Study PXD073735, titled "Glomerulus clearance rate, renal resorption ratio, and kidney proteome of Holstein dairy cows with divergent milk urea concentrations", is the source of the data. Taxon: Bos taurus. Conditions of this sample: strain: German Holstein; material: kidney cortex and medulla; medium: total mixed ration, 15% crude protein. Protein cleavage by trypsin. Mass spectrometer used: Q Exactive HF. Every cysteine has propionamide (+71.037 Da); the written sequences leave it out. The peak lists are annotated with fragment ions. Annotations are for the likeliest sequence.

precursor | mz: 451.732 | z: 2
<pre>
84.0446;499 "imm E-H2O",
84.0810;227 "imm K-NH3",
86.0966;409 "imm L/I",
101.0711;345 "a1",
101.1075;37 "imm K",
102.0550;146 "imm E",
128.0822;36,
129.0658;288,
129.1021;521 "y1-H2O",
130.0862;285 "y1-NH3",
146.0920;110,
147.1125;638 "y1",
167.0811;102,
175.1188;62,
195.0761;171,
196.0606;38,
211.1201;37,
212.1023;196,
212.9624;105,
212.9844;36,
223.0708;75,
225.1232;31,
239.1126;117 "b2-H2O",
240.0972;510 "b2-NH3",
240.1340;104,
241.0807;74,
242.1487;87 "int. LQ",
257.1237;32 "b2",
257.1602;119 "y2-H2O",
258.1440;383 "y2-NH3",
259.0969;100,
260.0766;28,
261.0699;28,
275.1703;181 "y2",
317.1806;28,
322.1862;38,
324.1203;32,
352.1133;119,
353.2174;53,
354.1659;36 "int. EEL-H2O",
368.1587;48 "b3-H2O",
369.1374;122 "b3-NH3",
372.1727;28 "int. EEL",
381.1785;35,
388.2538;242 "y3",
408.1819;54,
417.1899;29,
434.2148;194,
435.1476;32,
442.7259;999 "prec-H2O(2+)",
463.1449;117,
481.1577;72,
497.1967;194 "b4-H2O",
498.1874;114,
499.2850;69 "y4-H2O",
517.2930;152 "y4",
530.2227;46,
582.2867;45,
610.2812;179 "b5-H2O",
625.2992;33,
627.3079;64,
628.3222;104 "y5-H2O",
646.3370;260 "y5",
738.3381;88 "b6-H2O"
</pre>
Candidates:
#1 QQEELQK (very high)
Modifications: none; Explained intensity: 72%; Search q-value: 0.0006; Precursor neutral mass: 901.449 Da; Order taken from the database: none